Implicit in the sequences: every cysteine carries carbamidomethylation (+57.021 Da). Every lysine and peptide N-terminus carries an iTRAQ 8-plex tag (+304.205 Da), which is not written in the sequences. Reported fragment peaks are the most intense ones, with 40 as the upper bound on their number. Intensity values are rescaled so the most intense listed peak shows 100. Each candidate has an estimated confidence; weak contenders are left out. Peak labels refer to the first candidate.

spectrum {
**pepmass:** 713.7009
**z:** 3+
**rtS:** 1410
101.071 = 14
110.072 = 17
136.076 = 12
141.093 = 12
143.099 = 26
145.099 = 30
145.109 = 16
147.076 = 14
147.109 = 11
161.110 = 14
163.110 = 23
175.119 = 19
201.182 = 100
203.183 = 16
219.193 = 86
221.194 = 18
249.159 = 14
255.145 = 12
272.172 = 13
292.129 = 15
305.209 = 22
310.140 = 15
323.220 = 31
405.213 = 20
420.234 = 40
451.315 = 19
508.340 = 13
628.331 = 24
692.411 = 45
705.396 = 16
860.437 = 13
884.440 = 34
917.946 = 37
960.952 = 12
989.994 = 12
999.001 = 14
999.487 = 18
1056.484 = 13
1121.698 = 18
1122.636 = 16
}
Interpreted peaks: 420.234 b1, 884.440 y9, 628.331 b6++, 175.119 y1, 999.487 y10, 1122.636 b5-H2O, 272.172 y2, 860.437 y14++, 1056.484 y11, 255.145 y2-NH3
Top hit: DACKGDGGGPLACPR
Confidence in the match: 0.90
Mass error: -0.6 ppm
Explained intensity: 22%
Bond coverage: 6 of 14
Taxon: Penaeus vannamei
Observed mass: 2138.081 Da

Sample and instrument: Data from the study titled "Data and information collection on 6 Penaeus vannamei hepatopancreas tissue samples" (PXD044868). Material from Penaeus vannamei was analysed. The digest was prepared with trypsin. Spectrometer: Q Exactive HF.